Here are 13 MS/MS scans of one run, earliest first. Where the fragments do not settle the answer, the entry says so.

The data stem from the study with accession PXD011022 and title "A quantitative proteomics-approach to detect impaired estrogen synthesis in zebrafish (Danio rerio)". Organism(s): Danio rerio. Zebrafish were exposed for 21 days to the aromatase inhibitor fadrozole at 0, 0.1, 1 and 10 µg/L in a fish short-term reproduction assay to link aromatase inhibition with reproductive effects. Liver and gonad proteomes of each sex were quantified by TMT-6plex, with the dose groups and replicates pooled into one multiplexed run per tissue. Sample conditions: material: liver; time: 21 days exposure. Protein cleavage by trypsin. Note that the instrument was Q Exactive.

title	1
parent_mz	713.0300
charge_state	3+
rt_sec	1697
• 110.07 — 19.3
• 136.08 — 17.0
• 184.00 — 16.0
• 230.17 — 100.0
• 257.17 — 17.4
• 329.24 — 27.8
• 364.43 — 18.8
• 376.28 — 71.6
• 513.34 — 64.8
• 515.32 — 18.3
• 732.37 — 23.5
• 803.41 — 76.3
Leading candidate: [TMT6plex]-VWC[Carbamidomethyl]GAVSGGQTEYHK[TMT6plex]
ID confidence: 90%
Peak annotations: y1 (376.28) | y2 (513.34) | y2++ (257.17) | b1 (329.24) | b2 (515.32) | b4 (732.37) | b5 (803.41) | immonium H (110.07) | immonium Y (136.08) | tag ion (230.17)

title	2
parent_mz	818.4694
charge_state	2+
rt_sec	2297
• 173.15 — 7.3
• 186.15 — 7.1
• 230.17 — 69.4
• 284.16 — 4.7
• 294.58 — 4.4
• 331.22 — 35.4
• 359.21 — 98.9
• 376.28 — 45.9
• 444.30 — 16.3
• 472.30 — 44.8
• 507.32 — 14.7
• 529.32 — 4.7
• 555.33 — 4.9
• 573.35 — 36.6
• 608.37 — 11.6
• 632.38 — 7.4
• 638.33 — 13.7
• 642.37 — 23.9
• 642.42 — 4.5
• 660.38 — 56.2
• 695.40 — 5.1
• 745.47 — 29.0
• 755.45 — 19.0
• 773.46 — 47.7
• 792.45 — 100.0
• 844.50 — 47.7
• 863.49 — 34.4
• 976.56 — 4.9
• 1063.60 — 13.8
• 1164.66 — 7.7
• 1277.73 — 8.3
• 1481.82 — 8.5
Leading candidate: [TMT6plex]-EITSLAPSTMK[TMT6plex]
ID confidence: 99%
Peak annotations: y1 (376.28) | y2 (507.32) | y3 (608.37) | y4 (695.40) | y5 (792.45) | y6 (863.49) | y7 (976.56) | y8 (1063.60) | y9 (1164.66) | y10 (1277.73) | b1 (359.21) | b2 (472.30) | b3 (573.35) | b4 (660.38) | b5 (773.46) | b6 (844.50) | b3-H2O (555.33) | b4-H2O (642.37) | b5-H2O (755.45) | a1 (331.22) | a2 (444.30) | a4 (632.38) | a5 (745.47) | tag ion (230.17)

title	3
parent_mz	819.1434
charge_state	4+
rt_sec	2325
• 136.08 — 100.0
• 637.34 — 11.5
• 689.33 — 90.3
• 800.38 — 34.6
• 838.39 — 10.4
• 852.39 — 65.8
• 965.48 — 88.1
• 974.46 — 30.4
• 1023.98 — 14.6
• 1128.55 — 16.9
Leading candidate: [TMT6plex]-TDQDYLYVVSNAGC[Carbamidomethyl]ADK[TMT6plex]DSAHMQAR
ID confidence: 90%
Peak annotations: y7 (800.38) | y13++ (838.39) | y16++ (974.46) | y17++ (1023.98) | b4 (689.33) | b5 (852.39) | b6 (965.48) | b7 (1128.55) | immonium Y (136.08)

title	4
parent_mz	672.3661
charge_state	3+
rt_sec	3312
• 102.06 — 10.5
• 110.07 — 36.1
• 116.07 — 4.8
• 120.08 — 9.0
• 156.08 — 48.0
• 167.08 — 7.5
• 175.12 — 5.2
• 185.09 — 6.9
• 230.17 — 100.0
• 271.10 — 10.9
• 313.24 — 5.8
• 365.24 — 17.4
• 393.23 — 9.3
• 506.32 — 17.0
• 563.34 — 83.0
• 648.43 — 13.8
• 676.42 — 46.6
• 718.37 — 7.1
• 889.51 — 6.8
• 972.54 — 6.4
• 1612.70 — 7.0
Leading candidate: unknown

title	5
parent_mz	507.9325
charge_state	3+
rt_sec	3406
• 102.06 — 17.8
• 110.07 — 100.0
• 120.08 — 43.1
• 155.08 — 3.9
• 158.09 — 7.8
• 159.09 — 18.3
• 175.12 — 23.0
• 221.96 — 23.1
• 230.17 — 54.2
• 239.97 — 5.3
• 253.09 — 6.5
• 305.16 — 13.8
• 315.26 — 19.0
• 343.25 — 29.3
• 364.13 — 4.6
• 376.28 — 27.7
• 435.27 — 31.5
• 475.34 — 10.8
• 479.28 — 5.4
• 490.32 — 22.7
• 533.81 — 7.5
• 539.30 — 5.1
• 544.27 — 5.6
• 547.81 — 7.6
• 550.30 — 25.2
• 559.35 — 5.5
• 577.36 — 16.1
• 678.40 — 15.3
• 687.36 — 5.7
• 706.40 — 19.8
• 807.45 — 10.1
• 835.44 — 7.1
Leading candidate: [TMT6plex]-IFSEEHDLFR
ID confidence: 99%
Peak annotations: y1 (175.12) | y3 (435.27) | y4 (550.30) | y5 (687.36) | b1 (343.25) | b2 (490.32) | b3 (577.36) | b4 (706.40) | b5 (835.44) | b7++ (544.27) | y1-NH3 (158.09) | y2-NH3 (305.16) | b3-H2O (559.35) | a1 (315.26) | a4 (678.40) | a5 (807.45) | internal HD (253.09) | immonium E (102.06) | immonium H (110.07) | immonium F (120.08) | tag ion (230.17)

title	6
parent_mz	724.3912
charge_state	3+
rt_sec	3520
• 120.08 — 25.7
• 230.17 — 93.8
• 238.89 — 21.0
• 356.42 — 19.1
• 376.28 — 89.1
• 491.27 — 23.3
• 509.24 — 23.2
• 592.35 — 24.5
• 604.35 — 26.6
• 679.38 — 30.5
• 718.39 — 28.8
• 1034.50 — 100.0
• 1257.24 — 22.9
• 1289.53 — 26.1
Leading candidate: [TMT6plex]-SSSLNSNDVFVLSTDK[TMT6plex]
ID confidence: 90%
Peak annotations: y1 (376.28) | y3 (592.35) | y4 (679.38) | b3 (491.27) | b4 (604.35) | b5 (718.39) | b8 (1034.50) | immonium F (120.08) | tag ion (230.17)

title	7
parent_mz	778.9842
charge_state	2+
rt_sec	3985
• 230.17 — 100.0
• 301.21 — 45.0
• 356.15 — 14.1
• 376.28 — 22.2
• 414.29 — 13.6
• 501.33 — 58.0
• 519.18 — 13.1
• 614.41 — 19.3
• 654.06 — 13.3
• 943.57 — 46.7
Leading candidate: [TMT6plex]-AISLPEEVIK[TMT6plex]
ID confidence: 99%
Peak annotations: y1 (376.28) | y6 (943.57) | b1 (301.21) | b2 (414.29) | b3 (501.33) | b4 (614.41) | internal PEE (356.15) | tag ion (230.17)

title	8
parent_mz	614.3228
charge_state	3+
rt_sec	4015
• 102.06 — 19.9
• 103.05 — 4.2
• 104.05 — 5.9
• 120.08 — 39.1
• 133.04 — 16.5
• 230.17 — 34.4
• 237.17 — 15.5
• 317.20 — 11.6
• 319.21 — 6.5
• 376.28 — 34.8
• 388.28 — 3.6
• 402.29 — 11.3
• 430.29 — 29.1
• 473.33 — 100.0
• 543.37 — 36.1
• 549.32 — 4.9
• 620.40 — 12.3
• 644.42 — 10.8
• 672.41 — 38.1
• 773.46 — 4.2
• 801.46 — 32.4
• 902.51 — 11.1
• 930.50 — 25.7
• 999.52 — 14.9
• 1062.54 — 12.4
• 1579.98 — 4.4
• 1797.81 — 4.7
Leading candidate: no reliable match

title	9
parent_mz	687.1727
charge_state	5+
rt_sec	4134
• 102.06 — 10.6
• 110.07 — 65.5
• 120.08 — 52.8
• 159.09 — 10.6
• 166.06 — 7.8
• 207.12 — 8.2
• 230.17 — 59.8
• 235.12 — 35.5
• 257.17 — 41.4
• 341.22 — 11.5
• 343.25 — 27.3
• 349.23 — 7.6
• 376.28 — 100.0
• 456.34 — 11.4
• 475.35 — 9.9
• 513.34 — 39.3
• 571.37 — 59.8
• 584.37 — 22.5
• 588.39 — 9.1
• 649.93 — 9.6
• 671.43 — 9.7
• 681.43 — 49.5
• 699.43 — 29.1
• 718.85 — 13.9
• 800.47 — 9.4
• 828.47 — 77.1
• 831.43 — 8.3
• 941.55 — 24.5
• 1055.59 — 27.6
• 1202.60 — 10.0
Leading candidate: [TMT6plex]-IIDQEINPHVDK[TMT6plex]WEEEGLFPAHK[TMT6plex]
ID confidence: 99%
Peak annotations: y1 (376.28) | y2 (513.34) | y2++ (257.17) | y3 (584.37) | y4 (681.43) | y4++ (341.22) | b1 (343.25) | b2 (456.34) | b3 (571.37) | b4 (699.43) | b5 (828.47) | b6 (941.55) | b7 (1055.59) | a4 (671.43) | a5 (800.47) | internal PH-CO (207.12) | internal PH (235.12) | immonium E (102.06) | immonium H (110.07) | immonium F (120.08) | immonium W (159.09) | tag ion (230.17)

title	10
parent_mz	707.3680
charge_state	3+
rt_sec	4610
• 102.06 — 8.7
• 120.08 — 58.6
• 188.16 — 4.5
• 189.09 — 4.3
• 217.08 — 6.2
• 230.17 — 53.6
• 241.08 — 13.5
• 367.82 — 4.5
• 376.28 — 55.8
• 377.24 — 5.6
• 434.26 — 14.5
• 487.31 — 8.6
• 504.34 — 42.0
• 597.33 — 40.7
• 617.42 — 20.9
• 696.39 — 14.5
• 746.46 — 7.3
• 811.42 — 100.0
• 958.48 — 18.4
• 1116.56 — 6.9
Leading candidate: [TMT6plex]-FGYVDFASEEELQK[TMT6plex]
ID confidence: 99%
Peak annotations: y1 (376.28) | y2 (504.34) | y3 (617.42) | y4 (746.46) | b1 (377.24) | b2 (434.26) | b3 (597.33) | b4 (696.39) | b5 (811.42) | b6 (958.48) | b8 (1116.56) | y2-NH3 (487.31) | internal SE-CO (189.09) | internal SE (217.08) | immonium E (102.06) | immonium F (120.08) | tag ion (230.17)

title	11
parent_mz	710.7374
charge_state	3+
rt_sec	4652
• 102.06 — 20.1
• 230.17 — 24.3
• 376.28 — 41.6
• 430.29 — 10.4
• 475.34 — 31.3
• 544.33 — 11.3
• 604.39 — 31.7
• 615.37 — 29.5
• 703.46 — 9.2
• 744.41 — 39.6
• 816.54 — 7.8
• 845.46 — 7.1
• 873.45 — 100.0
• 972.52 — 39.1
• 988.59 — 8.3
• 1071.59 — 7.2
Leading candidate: [TMT6plex]-SINAEEVVAGDLVEVK[TMT6plex]
ID confidence: 99%
Peak annotations: y1 (376.28) | y2 (475.34) | y3 (604.39) | y4 (703.46) | y5 (816.54) | y7 (988.59) | b2 (430.29) | b3 (544.33) | b4 (615.37) | b5 (744.41) | b6 (873.45) | b7 (972.52) | b8 (1071.59) | a6 (845.46) | immonium E (102.06) | tag ion (230.17)

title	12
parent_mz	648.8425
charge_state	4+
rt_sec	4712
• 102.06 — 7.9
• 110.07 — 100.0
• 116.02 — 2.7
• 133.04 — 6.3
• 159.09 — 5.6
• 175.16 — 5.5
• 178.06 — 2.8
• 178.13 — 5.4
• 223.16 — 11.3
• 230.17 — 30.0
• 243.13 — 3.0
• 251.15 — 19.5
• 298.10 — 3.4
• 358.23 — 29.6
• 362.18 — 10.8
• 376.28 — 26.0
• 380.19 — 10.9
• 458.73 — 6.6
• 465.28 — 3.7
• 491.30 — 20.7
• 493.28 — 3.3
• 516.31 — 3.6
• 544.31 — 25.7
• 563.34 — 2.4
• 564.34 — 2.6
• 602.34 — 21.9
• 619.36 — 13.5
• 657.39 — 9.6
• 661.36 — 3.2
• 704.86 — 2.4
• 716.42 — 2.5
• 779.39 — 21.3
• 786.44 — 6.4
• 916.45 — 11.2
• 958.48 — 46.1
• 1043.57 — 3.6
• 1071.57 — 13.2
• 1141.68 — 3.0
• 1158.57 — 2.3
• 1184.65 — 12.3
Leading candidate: [TMT6plex]-QWIEGDLLHLEIHC[Carbamidomethyl]QDK[TMT6plex]
ID confidence: 99%
Peak annotations: y1 (376.28) | y2 (491.30) | y3 (619.36) | y4 (779.39) | y5 (916.45) | y5++ (458.73) | y7 (1158.57) | y9++ (704.86) | b1 (358.23) | b2 (544.31) | b3 (657.39) | b4 (786.44) | b6 (958.48) | b7 (1071.57) | b8 (1184.65) | b9++ (661.36) | y3-NH3 (602.34) | a2 (516.31) | a7 (1043.57) | internal LH-CO (223.16) | internal IE (243.13) | internal LH (251.15) | internal HC[Carbamidomethyl] (298.10) | internal HLE-H2O (362.18) | internal HLE (380.19) | internal LHLE (493.28) | immonium E (102.06) | immonium H (110.07) | immonium C(cam) (133.04) | immonium W (159.09) | tag ion (230.17)

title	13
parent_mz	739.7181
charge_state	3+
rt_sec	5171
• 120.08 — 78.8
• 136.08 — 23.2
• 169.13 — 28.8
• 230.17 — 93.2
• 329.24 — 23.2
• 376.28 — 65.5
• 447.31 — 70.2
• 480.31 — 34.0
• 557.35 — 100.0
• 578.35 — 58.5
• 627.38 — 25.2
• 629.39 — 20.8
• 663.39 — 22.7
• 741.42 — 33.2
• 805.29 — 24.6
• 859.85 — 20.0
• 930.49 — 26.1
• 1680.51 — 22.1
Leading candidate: [TMT6plex]-VLDVGC[Carbamidomethyl]GIGGGDFYMAK[TMT6plex]
ID confidence: 90%
Peak annotations: y1 (376.28) | y2 (447.31) | y3 (578.35) | y4 (741.42) | b1 (329.24) | b3 (557.35) | b7 (930.49) | immonium F (120.08) | immonium Y (136.08) | tag ion (230.17)